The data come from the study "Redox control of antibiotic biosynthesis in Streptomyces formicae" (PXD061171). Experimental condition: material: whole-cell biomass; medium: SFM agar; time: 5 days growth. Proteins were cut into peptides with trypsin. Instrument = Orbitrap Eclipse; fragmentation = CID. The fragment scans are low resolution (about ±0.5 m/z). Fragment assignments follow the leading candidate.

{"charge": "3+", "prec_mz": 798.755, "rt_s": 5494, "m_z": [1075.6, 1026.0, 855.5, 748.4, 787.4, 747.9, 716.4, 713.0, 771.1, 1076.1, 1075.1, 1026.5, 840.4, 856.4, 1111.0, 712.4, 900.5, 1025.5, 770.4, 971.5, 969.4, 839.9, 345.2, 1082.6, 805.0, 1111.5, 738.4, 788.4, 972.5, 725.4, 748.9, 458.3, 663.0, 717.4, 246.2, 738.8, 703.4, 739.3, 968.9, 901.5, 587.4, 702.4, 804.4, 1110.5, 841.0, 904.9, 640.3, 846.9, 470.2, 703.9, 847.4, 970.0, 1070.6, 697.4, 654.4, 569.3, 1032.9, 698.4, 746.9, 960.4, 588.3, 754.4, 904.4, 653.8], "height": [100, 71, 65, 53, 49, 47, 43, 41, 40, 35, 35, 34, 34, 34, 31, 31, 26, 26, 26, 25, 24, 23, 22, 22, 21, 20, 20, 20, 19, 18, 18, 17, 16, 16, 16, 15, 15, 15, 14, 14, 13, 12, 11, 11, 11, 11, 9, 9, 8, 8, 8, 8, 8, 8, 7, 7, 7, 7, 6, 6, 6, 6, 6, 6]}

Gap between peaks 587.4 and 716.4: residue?
A residue mass of 129.0, that of glutamate (E), matches the observed gap of 129.0.

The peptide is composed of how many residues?
Number of residues: 21.

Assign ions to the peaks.
m/z 246.2: y2
m/z 345.2: y3
m/z 458.3: y4
m/z 569.3: y5-H2O
m/z 587.4: y5
m/z 588.3: y5 iso1
m/z 653.8: b11-H2O 2+
m/z 663.0: b11 2+
m/z 697.4: b4
m/z 703.4: b12-H2O 2+
m/z 712.4: b12 2+
m/z 716.4: y6
m/z 717.4: y6 iso1
m/z 738.8: b13-H2O 2+
m/z 748.4: b13 2+
m/z 754.4: b5
m/z 770.4: y15 2+ or y7-NH3
m/z 787.4: y7
m/z 788.4: y7 iso1
m/z 804.4: b14 2+
m/z 840.4: b15 2+
m/z 855.5: b6
m/z 856.4: b6 iso1
m/z 900.5: y8
m/z 901.5: y8 iso1
m/z 904.9: b16 2+
m/z 969.4: b17 2+
m/z 971.5: y9
m/z 972.5: y9 iso1
m/z 1026.0: b18 2+
m/z 1070.6: y10
m/z 1075.1: b19 2+
m/z 1111.0: b20 2+

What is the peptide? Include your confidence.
{"[+304.2071]-GTSFGTPGEGEVALAEEIVAR": "99%"}

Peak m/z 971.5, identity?
m/z 971.5 represents y9, namely the last 9 residues (ALAEEIVAR), charge 1+.

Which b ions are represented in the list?
b4, b5, b6, b11, b12, b13, b14, b15, b16, b17, b18, b19 and b20.

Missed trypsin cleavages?
It has none.